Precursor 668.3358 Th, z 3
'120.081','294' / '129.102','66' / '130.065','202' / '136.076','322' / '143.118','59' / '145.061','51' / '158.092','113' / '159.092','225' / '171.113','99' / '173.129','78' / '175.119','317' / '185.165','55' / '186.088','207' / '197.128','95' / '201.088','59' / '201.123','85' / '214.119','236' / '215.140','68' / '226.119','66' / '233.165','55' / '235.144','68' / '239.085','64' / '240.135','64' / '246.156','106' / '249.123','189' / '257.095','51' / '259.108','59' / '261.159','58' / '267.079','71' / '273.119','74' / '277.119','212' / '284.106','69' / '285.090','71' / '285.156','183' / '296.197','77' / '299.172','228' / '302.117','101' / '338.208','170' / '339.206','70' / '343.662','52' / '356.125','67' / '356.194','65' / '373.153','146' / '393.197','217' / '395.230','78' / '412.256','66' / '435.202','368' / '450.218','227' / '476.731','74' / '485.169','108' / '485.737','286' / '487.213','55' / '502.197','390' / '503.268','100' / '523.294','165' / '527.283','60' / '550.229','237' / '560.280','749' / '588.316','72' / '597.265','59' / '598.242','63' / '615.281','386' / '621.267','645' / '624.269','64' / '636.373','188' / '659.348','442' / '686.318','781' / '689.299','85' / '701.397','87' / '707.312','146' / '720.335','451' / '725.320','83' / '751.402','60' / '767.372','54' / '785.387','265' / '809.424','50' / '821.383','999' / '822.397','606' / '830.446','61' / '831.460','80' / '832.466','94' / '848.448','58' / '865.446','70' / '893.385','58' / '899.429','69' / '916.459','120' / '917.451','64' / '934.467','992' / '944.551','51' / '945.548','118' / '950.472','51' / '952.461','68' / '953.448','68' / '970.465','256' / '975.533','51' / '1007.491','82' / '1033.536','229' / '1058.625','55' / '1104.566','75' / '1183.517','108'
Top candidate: [Acetyl]-QMAEIAVNAVLTVADMER
How sure: 85%
Could also be: something unlisted (prob. 15%)
Mods: acetylation on the N-terminus
Precursor mass error: -0.4 ppm
Intensity explained: 55%
Bonds covered: 15 of 17
Protein: T-complex protein 1 subunit epsilon (CCT5, P48643)
Species: Homo sapiens
Observed mass: 2001.986 Da
Order not fixed by the main ion series: Q1-M2, M16-E17
Peak labels:
821.383,y7
934.467,y8
686.318,b6
621.267,y5
720.335,y6
659.348,y12^2
502.197,b4
615.281,b5
435.202,y3
175.119,y1
785.387,b7
970.465,b9
550.229,y4
214.119,int VN
1033.536,y9
186.088,int NA
285.156,int AVN
373.153,b3
916.459,y8-18
158.092,y1-17
485.169,b4-17
302.117,b2
171.113,int AV
197.128,int LT-18
201.123,int TV
173.129,int TV-28
1104.566,y10
285.090,b2-17
284.106,b2-18
899.429,b8
953.448,b9-17
215.140,int LT
952.461,b9-18
356.125,b3-17
356.194,int AVNA
751.402,y14^2
143.118,int AV-28
201.088,int AE
597.265,b5-18
767.372,b7-18

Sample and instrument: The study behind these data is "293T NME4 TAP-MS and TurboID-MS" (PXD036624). Sample: Homo sapiens. Sample details: strain: HEK293T; material: cells; treatment: bait: NME4. Digestion: trypsin. Instrument: Q Exactive HF; fragmentation: HCD.